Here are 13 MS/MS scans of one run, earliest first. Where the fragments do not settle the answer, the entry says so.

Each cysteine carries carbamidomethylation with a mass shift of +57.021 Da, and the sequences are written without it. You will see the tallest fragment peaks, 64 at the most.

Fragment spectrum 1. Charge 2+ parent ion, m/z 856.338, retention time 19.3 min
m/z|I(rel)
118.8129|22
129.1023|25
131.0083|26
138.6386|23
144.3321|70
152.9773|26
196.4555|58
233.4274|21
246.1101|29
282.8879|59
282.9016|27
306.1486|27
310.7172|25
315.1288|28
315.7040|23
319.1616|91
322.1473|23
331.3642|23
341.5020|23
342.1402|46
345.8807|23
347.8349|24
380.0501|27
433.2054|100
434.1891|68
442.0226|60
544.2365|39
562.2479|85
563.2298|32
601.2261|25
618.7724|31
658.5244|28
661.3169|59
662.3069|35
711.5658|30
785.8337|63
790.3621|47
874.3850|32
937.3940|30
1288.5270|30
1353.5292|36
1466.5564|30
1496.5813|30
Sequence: TGSNGNDEM(ox)EVENGDK
Confidence in the match: high, 90%
Close rivals: none found
Order not shown by the fragments: T1-S3, N4-E8, G14-K16
What each peak is: 433.2054: y4, 319.1616: y3, 562.2479: y5, 661.3169: y6, 790.3621: y7, 342.1402: b4-H2O, 544.2365: y5-H2O, 1288.5270: y12-CH4SO, 937.3940: y8, 246.1101: b3, 129.1023: y1-H2O

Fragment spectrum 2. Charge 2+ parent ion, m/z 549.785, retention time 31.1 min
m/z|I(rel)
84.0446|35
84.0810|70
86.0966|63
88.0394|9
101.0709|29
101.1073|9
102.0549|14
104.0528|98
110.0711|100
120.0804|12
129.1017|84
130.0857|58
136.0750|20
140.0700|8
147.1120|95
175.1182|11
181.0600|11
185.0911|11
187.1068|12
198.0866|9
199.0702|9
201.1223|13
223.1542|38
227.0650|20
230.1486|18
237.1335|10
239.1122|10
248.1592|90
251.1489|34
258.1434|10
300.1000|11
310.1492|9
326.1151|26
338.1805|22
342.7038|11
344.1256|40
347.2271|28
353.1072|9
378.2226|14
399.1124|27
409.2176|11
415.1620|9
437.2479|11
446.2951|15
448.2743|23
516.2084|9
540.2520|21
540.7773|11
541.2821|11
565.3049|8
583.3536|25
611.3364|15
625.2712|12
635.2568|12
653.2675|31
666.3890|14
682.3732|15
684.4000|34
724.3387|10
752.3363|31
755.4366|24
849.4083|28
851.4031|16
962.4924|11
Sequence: (pyro)-QTMATHVVTK
Confidence in the match: very high, 99%
Close rivals: none found
Order not shown by the fragments: Q1-M3
What each peak is: 110.0711: immonium H, 104.0528: immonium M, 147.1120: y1, 248.1592: y2, 129.1017: y1-H2O, 84.0810: immonium K-NH3, 130.0857: y1-NH3, 344.1256: b3, 84.0446: a1, 684.4000: y6, 752.3363: b7, 653.2675: b6, 101.0709: immonium Q, 347.2271: y3, 326.1151: b3-H2O, 583.3536: y5, 755.4366: y7, 338.1805: int(THV), 230.1486: y2-H2O, 851.4031: b8, 446.2951: y4, 378.2226: y7++, 666.3890: y6-H2O, 201.1223: int(VT), 625.2712: a6, 635.2568: b6-H2O, 185.0911: a2, 409.2176: int(ATHV), 541.2821: precursor-H2O++ isotope, 342.7038: y6++, 540.7773: precursor-H2O++, 437.2479: int(THVV), 724.3387: a7, 237.1335: int(HV), 239.1122: int(TH), 101.1073: immonium K, 415.1620: b4, 516.2084: b5, 310.1492: int(ATH)

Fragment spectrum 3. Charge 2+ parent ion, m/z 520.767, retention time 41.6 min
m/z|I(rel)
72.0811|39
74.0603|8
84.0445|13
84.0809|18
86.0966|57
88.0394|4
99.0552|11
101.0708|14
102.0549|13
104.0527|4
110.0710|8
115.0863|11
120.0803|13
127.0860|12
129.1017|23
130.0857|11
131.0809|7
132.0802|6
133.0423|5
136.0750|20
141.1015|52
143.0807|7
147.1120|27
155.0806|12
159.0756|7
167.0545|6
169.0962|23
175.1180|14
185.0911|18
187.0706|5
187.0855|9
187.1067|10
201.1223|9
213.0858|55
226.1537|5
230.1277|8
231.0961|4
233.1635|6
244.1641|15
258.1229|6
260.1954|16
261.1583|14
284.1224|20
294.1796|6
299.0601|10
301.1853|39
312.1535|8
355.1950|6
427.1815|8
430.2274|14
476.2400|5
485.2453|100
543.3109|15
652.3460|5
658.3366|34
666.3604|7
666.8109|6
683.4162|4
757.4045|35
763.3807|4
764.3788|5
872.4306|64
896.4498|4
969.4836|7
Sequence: APDVDIEGPK
Confidence in the match: very high, 99%
Close rivals: none found
Order not shown by the fragments: none
What each peak is: 485.2453: y9++, 872.4306: y8, 86.0966: immonium L/I, 213.0858: int(PD), 141.1015: a2, 72.0811: immonium V, 301.1853: y3, 757.4045: y7, 658.3366: y6, 147.1120: y1, 129.1017: y1-H2O, 169.0962: b2, 284.1224: b3, 185.0911: int(PD-CO), 84.0809: immonium K-NH3, 244.1641: y2, 543.3109: y5, 430.2274: y4, 102.0549: immonium E, 84.0445: immonium E-H2O, 127.0860: int(GP-CO), 155.0806: int(GP), 130.0857: y1-NH3, 312.1535: int(PDV), 427.1815: int(PDVD), 159.0756: int(EG-CO), 969.4836: y9, 476.2400: y9-H2O++, 187.0706: int(EG), 226.1537: y2-H2O, 88.0394: immonium D

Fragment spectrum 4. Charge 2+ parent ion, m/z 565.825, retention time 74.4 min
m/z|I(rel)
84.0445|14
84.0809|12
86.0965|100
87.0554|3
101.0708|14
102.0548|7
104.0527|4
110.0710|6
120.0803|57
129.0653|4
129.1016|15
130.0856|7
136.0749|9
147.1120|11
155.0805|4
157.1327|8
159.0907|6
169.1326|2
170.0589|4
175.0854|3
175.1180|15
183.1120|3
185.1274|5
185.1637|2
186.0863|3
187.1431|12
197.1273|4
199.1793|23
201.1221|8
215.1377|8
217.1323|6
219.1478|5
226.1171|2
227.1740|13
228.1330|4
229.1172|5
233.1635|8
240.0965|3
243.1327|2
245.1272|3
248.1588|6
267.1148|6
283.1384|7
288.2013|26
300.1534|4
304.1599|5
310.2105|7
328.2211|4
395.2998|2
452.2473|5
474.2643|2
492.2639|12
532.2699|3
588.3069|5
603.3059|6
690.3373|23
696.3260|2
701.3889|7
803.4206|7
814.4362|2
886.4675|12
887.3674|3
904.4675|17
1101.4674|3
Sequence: LLTISAVEER
Confidence in the match: very high, 99%
Close rivals: none found
Order not shown by the fragments: V7-E8
What each peak is: 86.0965: immonium L/I, 199.1793: a2, 690.3373: y6, 904.4675: y8, 175.1180: y1, 84.0445: immonium E-H2O, 227.1740: b2, 803.4206: y7, 102.0548: immonium E, 310.2105: b3-H2O, 603.3059: y5, 304.1599: y2, 328.2211: b3, 300.1534: int(AVE), 532.2699: y4

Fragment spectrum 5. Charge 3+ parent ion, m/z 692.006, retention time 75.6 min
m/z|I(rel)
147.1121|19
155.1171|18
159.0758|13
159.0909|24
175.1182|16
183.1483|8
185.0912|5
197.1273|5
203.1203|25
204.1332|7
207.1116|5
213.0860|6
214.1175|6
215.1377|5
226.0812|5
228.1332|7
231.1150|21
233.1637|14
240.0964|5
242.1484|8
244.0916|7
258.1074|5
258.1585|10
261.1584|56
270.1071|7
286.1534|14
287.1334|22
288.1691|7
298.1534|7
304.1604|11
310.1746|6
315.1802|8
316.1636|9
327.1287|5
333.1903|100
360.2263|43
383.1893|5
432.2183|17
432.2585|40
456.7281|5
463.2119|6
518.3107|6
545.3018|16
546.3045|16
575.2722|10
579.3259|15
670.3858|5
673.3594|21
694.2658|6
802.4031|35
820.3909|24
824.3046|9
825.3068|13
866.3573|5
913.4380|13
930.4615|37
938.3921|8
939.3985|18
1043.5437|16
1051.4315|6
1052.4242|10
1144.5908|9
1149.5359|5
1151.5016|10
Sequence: SAQLGTENETLQEQLQER
Confidence in the match: very high, 99%
Close rivals: none found
Order not shown by the fragments: S1-A2, L4-E9
What each peak is: 930.4615: y7, 802.4031: y6, 287.1334: b3, 673.3594: y5, 432.2183: y3, 545.3018: y4, 175.1182: y1, 1043.5437: y8, 286.1534: y2-H2O, 159.0758: b2, 913.4380: y7-NH3, 304.1604: y2, 1144.5908: y9, 270.1071: b3-NH3, 456.7281: y7-H2O++, 383.1893: b4-NH3

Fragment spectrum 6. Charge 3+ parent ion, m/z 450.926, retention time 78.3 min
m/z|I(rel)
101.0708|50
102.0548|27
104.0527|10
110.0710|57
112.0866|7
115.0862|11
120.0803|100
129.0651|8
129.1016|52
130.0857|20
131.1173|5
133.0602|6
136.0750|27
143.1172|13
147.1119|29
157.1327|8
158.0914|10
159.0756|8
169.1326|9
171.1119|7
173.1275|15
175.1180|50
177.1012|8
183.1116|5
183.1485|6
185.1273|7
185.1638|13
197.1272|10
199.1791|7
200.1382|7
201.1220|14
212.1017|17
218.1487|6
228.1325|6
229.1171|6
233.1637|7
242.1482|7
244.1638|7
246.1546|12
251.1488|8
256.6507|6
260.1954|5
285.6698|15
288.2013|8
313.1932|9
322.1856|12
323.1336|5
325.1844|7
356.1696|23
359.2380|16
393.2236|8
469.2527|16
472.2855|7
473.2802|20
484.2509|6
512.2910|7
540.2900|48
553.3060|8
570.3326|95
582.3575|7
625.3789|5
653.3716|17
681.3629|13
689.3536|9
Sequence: FAHLAIQPNLAR
Confidence in the match: very high, 99%
Close rivals: none found
Order not shown by the fragments: F1-H3
What each peak is: 120.0803: immonium F, 570.3326: y5, 110.0710: immonium H, 175.1180: y1, 101.0708: immonium Q, 540.2900: b5, 356.1696: b3, 473.2802: y4, 653.3716: b6, 212.1017: int(PN), 469.2527: b4, 359.2380: y3, 285.6698: y5++, 681.3629: y6-NH3, 322.1856: int(AHL), 246.1546: y2, 158.0914: y1-NH3, 553.3060: b10++, 251.1488: int(HL), 157.1327: int(LA-CO), 393.2236: int(AHLA), 512.2910: a5, 242.1482: int(IQ), 112.0866: immonium R-NH3, 200.1382: int(NL-CO), 185.1273: int(LA), 325.1844: int(PNL), 228.1325: int(NL), 625.3789: a6

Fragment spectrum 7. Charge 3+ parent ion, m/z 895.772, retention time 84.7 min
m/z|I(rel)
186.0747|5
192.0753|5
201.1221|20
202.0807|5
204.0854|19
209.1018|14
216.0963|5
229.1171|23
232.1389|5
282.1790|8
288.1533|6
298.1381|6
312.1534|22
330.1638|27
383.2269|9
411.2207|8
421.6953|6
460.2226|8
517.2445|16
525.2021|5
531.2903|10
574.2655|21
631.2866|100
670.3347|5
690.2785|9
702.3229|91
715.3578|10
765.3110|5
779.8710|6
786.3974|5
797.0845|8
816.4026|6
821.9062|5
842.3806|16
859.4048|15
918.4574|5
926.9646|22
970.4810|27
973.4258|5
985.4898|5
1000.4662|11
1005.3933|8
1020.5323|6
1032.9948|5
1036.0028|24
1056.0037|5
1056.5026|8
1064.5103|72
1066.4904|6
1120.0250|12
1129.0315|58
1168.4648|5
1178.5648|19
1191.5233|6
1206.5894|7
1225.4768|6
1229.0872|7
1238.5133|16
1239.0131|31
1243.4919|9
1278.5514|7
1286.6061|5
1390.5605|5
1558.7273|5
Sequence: LDTVEGMSPLAQMEEERREHVTK
Confidence in the match: high, 90%
Close rivals: none found
Order not shown by the fragments: P9-K23
What each peak is: 1064.5103: y18++, 1129.0315: y19++, 330.1638: b3, 970.4810: y16++, 1036.0028: y17++, 229.1171: b2, 312.1534: b3-H2O, 926.9646: y15++, 201.1221: a2, 1178.5648: y20++, 1120.0250: y19-H2O++, 411.2207: b4-H2O, 1056.5026: y18-NH3++ isotope, 282.1790: int(PLA), 1229.0872: y21++, 918.4574: y15-NH3++, 1286.6061: y22++, 1056.0037: y18-NH3++

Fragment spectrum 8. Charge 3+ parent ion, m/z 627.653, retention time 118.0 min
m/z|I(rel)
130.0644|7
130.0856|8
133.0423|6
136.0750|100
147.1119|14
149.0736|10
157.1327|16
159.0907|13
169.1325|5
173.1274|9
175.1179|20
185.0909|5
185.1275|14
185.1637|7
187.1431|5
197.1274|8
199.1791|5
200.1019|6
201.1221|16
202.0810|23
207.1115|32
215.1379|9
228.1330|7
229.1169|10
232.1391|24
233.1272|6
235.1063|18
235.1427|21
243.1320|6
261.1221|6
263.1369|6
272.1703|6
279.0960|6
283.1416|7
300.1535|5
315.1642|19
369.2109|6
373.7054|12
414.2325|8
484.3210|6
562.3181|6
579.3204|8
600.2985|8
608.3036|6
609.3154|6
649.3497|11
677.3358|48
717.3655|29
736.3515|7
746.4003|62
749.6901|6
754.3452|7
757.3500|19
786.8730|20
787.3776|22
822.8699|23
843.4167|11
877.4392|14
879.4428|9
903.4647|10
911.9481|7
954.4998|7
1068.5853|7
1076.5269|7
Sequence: SNLVYDLAQMPSGSTGIK
Confidence in the match: very high, 99%
Close rivals: none found
Order not shown by the fragments: S1-N2, Y5-L7, A8-Q9, G13-I17
What each peak is: 136.0750: immonium Y, 746.4003: y8, 202.0810: b2, 315.1642: b3, 201.1221: y4-NH3++, 877.4392: y9, 147.1119: y1, 373.7054: y8++, 649.3497: y7, 414.2325: b4, 130.0856: y1-NH3, 1076.5269: y11, 562.3181: y6, 300.1535: int(DLA)

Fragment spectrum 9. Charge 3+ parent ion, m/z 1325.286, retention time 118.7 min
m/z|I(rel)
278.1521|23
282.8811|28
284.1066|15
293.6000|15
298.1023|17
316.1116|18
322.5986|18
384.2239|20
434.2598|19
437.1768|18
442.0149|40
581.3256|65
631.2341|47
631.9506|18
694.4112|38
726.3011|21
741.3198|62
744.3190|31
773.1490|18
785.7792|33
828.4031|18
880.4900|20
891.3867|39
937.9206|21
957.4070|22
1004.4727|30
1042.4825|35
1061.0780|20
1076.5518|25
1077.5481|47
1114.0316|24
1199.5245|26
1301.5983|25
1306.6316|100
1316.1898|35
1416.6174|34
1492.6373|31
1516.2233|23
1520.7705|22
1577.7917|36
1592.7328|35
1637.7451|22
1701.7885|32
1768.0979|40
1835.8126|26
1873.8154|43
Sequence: TAQALAQLAAQHSQTGPPNTNPSSWDTSATSLGQYDMK
Confidence in the match: low, 60%
Close rivals: something else (low, 40%)
What each peak is: 741.3198: y6, 1873.8154: y17, 1577.7917: b16, 1042.4825: y9, 1416.6174: y13, 1301.5983: y12, 278.1521: y2, 1520.7705: b15, 384.2239: int(AQAL)

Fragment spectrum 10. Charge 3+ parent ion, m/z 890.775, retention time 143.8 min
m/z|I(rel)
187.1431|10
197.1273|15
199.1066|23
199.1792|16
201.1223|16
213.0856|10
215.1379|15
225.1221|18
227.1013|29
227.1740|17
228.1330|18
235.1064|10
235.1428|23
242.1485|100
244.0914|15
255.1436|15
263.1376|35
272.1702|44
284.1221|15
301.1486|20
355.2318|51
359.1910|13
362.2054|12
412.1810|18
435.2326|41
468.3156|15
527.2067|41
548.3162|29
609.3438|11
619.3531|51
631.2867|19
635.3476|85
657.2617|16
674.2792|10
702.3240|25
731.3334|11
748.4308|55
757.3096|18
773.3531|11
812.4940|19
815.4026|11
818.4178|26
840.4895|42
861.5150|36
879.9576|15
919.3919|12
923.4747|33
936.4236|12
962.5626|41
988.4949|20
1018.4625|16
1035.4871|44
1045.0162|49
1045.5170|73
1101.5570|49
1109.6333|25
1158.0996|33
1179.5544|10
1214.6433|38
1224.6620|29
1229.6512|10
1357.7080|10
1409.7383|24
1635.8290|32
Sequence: VYVQMNSNVPEGQDFTLLSLYPR
Confidence in the match: very high, 99%
Close rivals: none found
Order not shown by the fragments: V1-Y2, Q4-N8, P10-E11, G12-Q13, P22-R23
What each peak is: 635.3476: y5, 748.4308: y6, 1035.4871: b9, 272.1702: y2, 527.2067: int(PEGQD), 962.5626: y8, 435.2326: y3, 861.5150: y7, 263.1376: b2, 1635.8290: y14, 1224.6620: y10, 548.3162: y4, 818.4178: y14++, 1109.6333: y9, 1409.7383: y12, 235.1428: a2, 301.1486: int(SNV), 412.1810: int(PEGQ), 1018.4625: b9-NH3, 284.1221: int(PEG), 255.1436: y2-NH3, 362.2054: b3, 919.3919: b8-NH3, 936.4236: b8, 674.2792: int(PEGQDF)

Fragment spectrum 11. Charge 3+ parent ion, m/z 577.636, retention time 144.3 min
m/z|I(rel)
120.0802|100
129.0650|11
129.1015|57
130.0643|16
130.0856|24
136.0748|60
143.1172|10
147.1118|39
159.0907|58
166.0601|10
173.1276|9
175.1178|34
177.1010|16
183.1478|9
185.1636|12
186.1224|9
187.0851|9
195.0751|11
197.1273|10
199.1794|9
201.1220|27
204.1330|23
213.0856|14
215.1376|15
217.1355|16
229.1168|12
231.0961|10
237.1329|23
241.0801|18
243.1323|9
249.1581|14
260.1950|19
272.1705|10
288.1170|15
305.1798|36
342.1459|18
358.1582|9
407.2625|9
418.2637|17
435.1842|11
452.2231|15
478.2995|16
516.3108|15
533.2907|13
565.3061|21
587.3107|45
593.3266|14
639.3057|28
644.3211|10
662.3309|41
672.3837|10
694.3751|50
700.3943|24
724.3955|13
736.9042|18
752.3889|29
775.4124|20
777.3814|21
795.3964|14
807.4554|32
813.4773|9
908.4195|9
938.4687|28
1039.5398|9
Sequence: EEELRIWIEDITGK
Confidence in the match: very high, 99%
Close rivals: none found
Order not shown by the fragments: L4-W7
What each peak is: 159.0907: immonium W, 129.1015: y1-H2O, 662.3309: y6, 147.1118: y1, 305.1798: y3, 752.3889: b6-H2O, 639.3057: b5-H2O, 938.4687: b7-H2O, 201.1220: y4-NH3++, 130.0856: y1-NH3, 204.1330: y2, 775.4124: y7, 241.0801: b2-H2O, 736.9042: y12++, 418.2637: y4, 533.2907: y5, 231.0961: a2, 644.3211: y6-H2O, 672.3837: y11++, 358.1582: int(IED), 186.1224: y2-H2O

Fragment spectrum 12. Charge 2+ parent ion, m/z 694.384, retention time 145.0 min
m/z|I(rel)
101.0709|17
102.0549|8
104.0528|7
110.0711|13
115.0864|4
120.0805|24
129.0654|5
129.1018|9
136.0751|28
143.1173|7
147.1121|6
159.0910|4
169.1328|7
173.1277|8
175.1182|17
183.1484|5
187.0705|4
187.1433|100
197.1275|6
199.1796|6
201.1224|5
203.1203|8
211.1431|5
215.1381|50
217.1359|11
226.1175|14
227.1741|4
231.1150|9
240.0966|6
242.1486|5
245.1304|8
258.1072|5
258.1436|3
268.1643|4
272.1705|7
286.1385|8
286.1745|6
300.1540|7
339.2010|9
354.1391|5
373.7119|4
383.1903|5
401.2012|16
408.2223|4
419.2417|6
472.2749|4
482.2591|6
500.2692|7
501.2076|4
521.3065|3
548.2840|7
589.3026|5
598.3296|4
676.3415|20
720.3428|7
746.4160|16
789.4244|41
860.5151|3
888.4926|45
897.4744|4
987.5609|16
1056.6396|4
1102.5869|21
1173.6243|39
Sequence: TLADVVIQEMIR
Confidence in the match: very high, 99%
Close rivals: none found
Order not shown by the fragments: T1-L2, M10-I11
What each peak is: 187.1433: a2, 215.1381: b2, 888.4926: y7, 789.4244: y6, 1173.6243: y10, 1102.5869: y9, 676.3415: y5, 101.0709: immonium Q, 175.1182: y1, 401.2012: b4, 987.5609: y8, 217.1359: int(MI-CO), 245.1304: int(MI), 102.0549: immonium E, 286.1385: int(ADV), 104.0528: immonium M, 548.2840: y4, 500.2692: b5, 300.1540: int(LAD), 197.1275: b2-H2O, 286.1745: b3, 240.0966: int(QE-H2O), 482.2591: b5-H2O, 419.2417: y3, 242.1486: int(IQ), 258.1072: int(QE), 383.1903: b4-H2O, 472.2749: a5, 268.1643: b3-H2O, 187.0705: int(AD)

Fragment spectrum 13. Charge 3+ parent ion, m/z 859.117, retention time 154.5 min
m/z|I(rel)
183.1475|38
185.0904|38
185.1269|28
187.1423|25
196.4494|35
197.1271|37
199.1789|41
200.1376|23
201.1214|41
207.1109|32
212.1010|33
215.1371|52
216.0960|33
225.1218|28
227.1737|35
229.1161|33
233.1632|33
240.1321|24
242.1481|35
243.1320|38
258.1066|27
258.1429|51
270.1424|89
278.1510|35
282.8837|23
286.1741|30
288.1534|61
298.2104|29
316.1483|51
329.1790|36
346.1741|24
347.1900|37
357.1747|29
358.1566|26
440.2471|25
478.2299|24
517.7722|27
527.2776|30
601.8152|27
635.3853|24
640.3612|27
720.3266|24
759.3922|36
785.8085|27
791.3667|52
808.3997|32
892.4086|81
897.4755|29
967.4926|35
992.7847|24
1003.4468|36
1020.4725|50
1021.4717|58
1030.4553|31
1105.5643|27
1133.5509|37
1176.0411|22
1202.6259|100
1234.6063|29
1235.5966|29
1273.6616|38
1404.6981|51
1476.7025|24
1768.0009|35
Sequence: SSILGSLLSQLNQTLQTANQMAEK
Confidence in the match: high, 90%
Close rivals: none found
Order not shown by the fragments: S1-I3, L4-L11, N12-Q13, N19-Q20, A22-K24
What each peak is: 270.1424: b3-H2O, 892.4086: y8, 288.1534: b3, 1021.4717: y9 isotope, 791.3667: y7, 258.1429: y2-H2O, 1020.4725: y9, 347.1900: y3, 1133.5509: y10, 1003.4468: y9-NH3, 329.1790: y3-H2O, 527.2776: b6-H2O, 1234.6063: y11, 640.3612: b7-H2O, 440.2471: b5-H2O, 1476.7025: y13, 478.2299: y4, 720.3266: y6

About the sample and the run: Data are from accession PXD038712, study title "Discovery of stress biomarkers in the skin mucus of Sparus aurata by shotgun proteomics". The analysed material came from Sparus aurata. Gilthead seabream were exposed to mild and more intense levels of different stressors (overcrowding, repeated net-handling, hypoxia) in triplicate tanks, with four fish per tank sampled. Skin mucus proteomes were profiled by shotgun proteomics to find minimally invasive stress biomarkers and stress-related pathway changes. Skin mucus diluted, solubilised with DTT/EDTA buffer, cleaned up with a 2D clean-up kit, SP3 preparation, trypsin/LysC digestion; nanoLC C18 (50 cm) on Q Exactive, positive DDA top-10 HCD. Recorded for this sample: material: skin mucus; treatment: hypoxia. Protease: trypsin. The spectra were recorded on Q Exactive.